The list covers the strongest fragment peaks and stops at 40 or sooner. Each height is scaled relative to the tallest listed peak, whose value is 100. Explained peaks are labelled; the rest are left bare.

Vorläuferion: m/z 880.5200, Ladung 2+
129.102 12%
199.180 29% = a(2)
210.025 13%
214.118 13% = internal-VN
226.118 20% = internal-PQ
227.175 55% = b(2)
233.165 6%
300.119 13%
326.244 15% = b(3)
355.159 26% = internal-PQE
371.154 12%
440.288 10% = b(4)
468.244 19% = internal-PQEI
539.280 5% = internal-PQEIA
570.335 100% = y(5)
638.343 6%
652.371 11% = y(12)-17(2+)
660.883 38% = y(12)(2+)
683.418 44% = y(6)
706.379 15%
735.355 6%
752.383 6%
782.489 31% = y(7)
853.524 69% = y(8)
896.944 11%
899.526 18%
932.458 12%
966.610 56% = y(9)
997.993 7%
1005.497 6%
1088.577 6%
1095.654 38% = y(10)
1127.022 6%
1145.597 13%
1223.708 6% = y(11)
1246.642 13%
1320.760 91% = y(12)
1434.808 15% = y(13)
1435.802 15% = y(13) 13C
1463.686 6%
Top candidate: LLVNPQEIAVIPQGIR
Confidence: near certain
Monoisotopic mass: 1759.0356 Da | Mass error: -5.8 ppm | Explained intensity: 79% | Bonds covered: 10 of 15 | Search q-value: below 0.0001 | Protein match: Homogentisate 1,2-dioxygenase (hgo-1, Q9Y041) | Residues: 175-190 | Organism: Caenorhabditis elegans | Observed mass: 1759.025 Da | Residues the ladder does not order: P12-R16

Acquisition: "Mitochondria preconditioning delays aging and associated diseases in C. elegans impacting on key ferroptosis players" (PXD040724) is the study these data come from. The analysed material came from Caenorhabditis elegans. The sample: material: whole worms; extract: tryptic digest of worm lysate. Proteolysis was carried out with trypsin. Mass spectrometer used: Q Exactive.